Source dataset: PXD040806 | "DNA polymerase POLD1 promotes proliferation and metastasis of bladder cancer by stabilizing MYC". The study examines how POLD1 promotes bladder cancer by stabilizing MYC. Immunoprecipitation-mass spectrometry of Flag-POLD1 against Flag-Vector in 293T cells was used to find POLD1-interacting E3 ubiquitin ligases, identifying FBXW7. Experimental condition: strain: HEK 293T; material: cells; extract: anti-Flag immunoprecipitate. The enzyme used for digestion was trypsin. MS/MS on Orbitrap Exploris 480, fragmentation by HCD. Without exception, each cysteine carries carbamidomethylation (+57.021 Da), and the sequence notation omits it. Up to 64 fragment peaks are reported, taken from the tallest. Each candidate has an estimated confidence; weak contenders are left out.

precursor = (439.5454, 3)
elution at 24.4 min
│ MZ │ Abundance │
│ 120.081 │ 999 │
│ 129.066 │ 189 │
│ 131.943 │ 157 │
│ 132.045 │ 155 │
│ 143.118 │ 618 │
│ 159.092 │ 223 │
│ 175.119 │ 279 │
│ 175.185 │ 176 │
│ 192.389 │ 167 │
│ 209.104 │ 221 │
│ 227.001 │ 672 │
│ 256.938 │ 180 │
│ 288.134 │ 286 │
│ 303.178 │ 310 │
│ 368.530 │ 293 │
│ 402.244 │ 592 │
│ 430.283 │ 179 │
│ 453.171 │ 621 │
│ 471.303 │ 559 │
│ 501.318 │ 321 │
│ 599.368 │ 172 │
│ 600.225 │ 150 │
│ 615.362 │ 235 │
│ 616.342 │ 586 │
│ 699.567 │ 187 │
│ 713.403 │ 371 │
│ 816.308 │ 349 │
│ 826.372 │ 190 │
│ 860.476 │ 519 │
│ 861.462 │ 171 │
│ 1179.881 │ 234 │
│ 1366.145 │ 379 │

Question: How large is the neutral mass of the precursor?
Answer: The calculation (m/z − 1.00728) × 3 returns 1315.614 Da.

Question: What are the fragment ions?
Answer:
imm. F	120.081
b4	453.171
y3	402.244
y5	616.342
b7	816.308
y4	501.318
y2	303.178
y1	175.119
b2	209.104

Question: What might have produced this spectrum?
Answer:
* HAEDFTDVVQR (0.99)

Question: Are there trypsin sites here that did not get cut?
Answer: None present.

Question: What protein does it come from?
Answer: Lysine-specific demethylase 9 (RSBN1, Q5VWQ0), residues 623 to 633.

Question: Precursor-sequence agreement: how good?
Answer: m/z (calc) = 439.5458; error = -1.0 ppm.